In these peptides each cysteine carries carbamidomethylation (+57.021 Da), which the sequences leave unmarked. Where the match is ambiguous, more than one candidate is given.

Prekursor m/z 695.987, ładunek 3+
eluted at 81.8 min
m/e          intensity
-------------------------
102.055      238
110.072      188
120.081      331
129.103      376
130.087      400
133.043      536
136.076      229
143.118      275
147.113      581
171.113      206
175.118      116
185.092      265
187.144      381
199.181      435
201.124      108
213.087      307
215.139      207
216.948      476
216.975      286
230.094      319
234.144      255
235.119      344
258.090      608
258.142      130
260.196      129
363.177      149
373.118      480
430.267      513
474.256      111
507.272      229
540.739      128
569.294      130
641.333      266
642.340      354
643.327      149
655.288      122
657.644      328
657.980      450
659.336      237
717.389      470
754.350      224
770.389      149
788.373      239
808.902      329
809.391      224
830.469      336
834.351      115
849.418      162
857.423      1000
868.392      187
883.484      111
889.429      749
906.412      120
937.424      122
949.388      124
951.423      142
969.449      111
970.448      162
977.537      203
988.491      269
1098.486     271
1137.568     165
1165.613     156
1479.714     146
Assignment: DPCPHQVDCFLSRPTEK
Match probability: 0.99
Modified residues: only the fixed ones | Calculated monoisotopic mass: 2084.9408 Da | Share of listed intensity explained: 45% | Bond coverage: 12 of 16 | Species: Homo sapiens
Identified fragments:
| m/z | ion |
|---|---|
| 857.423 | y(14)++ |
| 147.113 | y(1) |
| 133.043 | C(cam) immonium |
| 373.118 | b(3) |
| 717.389 | y(6) |
| 657.980 | y(16)+++ iso1 |
| 130.087 | y(1)-NH3 |
| 129.103 | y(1)-H2O |
| 830.469 | y(7) |
| 120.081 | F immonium |
| 808.902 | y(13)++ |
| 657.644 | y(16)+++ |
| 213.087 | b(2) |
| 185.092 | a(2) |
| 102.055 | E immonium |
| 977.537 | y(8) |
| 110.072 | H immonium |
| 1137.568 | y(9) |
| 363.177 | PHQ internal |
| 1479.714 | y(12) |
| 569.294 | y(9)++ |
| 258.142 | y(2)-H2O |
| 949.388 | b(8) |
| 937.424 | y(15)++ |
| 834.351 | b(7) |
| 474.256 | y(4) |

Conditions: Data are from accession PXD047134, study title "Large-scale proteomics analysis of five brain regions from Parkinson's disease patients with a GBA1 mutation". The material is from Homo sapiens. Recorded for this sample: material: brain tissue; clinical group: idiopathic Parkinson's disease. Proteolysis: trypsin. Which instrument and fragmentation? Q Exactive HF and HCD.